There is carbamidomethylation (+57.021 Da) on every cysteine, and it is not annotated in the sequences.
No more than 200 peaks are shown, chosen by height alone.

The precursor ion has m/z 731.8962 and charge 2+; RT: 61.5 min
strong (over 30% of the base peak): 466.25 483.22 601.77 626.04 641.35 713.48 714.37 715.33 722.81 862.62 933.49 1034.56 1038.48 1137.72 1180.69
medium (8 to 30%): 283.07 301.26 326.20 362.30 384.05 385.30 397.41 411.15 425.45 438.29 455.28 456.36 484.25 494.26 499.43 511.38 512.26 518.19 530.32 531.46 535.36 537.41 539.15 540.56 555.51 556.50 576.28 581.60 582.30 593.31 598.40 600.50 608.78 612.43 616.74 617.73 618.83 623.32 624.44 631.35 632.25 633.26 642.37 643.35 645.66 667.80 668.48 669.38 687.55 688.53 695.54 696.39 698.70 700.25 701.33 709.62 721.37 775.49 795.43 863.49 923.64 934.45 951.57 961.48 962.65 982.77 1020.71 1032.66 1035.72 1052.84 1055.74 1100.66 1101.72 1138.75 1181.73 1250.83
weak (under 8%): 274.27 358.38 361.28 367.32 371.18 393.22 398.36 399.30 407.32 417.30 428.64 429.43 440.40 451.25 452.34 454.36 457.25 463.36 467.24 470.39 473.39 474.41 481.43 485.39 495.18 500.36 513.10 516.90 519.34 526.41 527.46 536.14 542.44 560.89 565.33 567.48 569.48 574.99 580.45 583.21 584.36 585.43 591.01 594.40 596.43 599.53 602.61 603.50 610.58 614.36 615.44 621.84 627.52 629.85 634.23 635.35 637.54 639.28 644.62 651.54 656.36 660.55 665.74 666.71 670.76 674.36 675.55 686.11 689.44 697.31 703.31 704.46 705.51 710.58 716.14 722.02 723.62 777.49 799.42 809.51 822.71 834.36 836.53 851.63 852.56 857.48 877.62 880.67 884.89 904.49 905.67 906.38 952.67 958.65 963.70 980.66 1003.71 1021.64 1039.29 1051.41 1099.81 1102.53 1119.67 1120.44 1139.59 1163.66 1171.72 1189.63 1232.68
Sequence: VLLVDKPDATQTY
ID confidence: near certain
Other candidates: none close
Mods: none | Chemical formula: C66H107N15O22 | Explained intensity: 28% | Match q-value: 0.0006 | From protein: Peptidase, M16 (Pitrilysin) family (MXAN_0792, Q1DE68) | Stretches of unproven order: V1-L2, D5-K6, P7-A9
Identified fragments:
y2 283.07
y3 411.15
y4 512.26
y7 795.43
y9 1038.48
y10 1137.72
y11(2+) 626.04
b3 326.20
b4 425.45
b6 668.48
b9 951.57
b11 1180.69
b12(2+) 641.35
y3-H2O 393.22
y4-H2O 494.26
y5-H2O 565.33
y11-H2O 1232.68
b4-H2O 407.32
b8-H2O 862.62
b9-H2O 933.49
b10-H2O 1034.56
b11-NH3 1163.66
a4 397.41
precursor-H2O(2+) 722.81
y4+i 513.10
b6+i 669.38
b9-H2O+i 934.45
b9+i 952.67
b10-H2O+i 1035.72
y9+i 1039.29
y10+i 1138.75
b11+i 1181.73

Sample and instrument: Material from Myxococcus xanthus DK 1622 was analysed. Experimental condition: strain: DK1622; material: colony cells from interaction zone; medium: CTT agar (1.5%); pairing: wild type with wild type (non-boundary); genotype: wild type. Cleaved with trypsin. Fragmentation by CID; spectra measured on LTQ Orbitrap Velos. The fragment scans are low resolution (about ±0.5 m/z).